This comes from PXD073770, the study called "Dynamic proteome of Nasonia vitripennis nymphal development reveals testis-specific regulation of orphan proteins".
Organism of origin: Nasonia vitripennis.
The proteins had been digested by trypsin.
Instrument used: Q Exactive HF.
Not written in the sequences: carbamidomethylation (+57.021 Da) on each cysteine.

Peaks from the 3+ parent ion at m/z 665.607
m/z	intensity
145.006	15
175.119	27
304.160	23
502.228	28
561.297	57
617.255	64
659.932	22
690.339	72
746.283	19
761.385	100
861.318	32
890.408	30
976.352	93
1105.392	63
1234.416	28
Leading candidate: RTDEDEDDEEAEEKER
Certainty: almost certain
PTMs: none | Chemical formula: C76H119N23O40 | Intensity explained: 98% | Backbone bonds with an ion: 11 of 15 | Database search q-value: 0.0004 | Source protein: guanylate cyclase (A0A7M7G4L7) | Location: 280-295 | Species: Nasonia vitripennis | Precursor neutral mass: 1993.799 Da
Interpreted peaks: 175.119 [y1]; 304.160 [y2]; 561.297 [y4]; 690.339 [y5]; 761.385 [y6]; 890.408 [y7]; 502.228 [b4]; 617.255 [b5]; 746.283 [b6]; 861.318 [b7]; 976.352 [b8]; 1105.392 [b9]; 1234.416 [b10]; 659.932 [prec-NH3+++]